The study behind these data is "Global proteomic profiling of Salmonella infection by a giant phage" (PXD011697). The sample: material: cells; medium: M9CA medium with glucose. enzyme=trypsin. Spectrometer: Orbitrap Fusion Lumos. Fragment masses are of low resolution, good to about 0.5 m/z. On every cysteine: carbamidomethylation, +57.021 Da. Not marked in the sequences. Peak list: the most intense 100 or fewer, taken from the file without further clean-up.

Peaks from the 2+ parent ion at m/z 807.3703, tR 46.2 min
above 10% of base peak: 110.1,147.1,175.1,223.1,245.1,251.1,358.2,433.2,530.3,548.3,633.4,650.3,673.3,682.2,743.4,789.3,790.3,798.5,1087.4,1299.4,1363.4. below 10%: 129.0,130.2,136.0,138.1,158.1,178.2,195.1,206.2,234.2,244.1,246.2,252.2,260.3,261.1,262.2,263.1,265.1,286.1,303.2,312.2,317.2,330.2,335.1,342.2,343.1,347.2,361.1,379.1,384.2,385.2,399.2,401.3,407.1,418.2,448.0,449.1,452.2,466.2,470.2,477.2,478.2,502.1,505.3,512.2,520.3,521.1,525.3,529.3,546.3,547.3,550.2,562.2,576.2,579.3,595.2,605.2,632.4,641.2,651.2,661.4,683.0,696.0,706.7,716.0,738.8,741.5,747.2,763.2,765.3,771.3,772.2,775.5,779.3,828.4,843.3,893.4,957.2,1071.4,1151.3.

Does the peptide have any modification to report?
Yes. Mods: oxidation on M11.

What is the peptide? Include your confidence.
1. HLPDGHNFTLM(+15.99)CR (0.99)

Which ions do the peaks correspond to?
[(158.1, "y1-NH3"), (175.1, "y1"), (223.1, "a2"), (251.1, "b2"), (330.2, "b3-H2O"), (335.1, "y2"), (520.3, "b5"), (576.2, "y9^2"), (595.2, "y4"), (673.3, "y11-H2O^2"), (682.2, "y11^2"), (743.4, "a7"), (771.3, "b7"), (798.5, "precursor-H2O^2"), (843.3, "y6"), (1363.4, "y11")]

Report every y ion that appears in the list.
y1, y2, y4, y6, y9 and y11.

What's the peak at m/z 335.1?
m/z 335.1 is due to y2, that is, the last 2 residues (CR), charge 1+.

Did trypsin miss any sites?
No, none.